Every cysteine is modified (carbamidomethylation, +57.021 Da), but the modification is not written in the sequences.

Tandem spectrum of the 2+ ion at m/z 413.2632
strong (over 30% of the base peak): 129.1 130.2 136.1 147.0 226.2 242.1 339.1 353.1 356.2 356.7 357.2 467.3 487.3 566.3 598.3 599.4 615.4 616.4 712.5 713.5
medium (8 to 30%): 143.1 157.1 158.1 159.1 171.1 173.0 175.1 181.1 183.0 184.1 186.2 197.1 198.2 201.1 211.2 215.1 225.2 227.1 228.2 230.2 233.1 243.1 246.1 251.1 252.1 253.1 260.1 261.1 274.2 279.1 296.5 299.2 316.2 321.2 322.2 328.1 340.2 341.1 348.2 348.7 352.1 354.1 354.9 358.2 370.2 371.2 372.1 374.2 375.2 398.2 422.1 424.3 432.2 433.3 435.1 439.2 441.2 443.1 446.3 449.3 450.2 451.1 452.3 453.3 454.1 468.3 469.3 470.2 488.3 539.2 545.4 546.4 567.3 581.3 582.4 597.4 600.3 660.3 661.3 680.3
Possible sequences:
* LPQLQVK: 0.99
Monoisotopic mass: 824.5120 Da; Precursor mass error: -0.2 ppm; Explained intensity: 27%; Measured neutral mass: 824.512 Da; Stretches of unproven order: none
Fragment assignments: 129.1 = y1-H2O, 147.0 = y1, 211.2 = b2, 246.1 = y2, 321.2 = b3-H2O, 322.2 = b3-NH3, 339.1 = b3, 356.2 = y3-H2O, 356.7 = y6(2+), 374.2 = y3, 487.3 = y4, 488.3 = y4 isotope, 615.4 = y5, 616.4 = y5 isotope, 712.5 = y6

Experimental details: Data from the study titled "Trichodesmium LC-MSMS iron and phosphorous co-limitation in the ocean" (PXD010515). Material from Trichodesmium erythraeum IMS101 was analysed. Sample conditions: strain: IMS101. Digested with trypsin. Spectra from Orbitrap Fusion. Expect fragment mass errors of up to 0.5 m/z.